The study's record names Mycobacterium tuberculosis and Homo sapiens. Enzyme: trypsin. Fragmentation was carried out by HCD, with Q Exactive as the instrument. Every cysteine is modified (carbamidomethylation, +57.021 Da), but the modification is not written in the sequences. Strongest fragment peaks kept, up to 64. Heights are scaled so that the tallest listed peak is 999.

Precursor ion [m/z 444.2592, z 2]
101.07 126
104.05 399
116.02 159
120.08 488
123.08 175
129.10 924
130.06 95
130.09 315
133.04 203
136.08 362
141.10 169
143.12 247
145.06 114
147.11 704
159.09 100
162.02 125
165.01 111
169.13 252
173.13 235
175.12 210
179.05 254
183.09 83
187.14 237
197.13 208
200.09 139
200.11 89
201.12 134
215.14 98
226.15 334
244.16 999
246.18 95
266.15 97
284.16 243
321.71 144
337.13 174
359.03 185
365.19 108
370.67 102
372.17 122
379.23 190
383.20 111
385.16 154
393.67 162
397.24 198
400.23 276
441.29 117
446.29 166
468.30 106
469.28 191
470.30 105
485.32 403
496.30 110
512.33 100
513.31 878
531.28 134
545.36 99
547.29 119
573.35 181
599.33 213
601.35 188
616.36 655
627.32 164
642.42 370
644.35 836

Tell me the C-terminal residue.
That is lysine (K).

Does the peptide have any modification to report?
Yes, this peptide carries carbamylation on the N-terminus.

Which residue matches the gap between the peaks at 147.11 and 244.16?
They sit 97.05 apart, and that matches proline (P) (residue mass 97.05).

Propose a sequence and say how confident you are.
{"(carb)-RVTIMPK": "85%"}

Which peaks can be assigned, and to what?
{"y1": 147.11, "y2": 244.16, "b1": 200.11, "b3": 400.23, "b4": 513.31, "b5": 644.35, "y1-18": 129.10, "y1-17": 130.09, "y2-18": 226.15, "b3-17": 383.20, "b5-17": 627.32, "a4": 485.32, "a5": 616.36, "imm. M": 104.05}

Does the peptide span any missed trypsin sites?
1, namely after R1.

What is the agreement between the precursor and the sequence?
Calculated m/z: 444.2602; error: -2.3 ppm.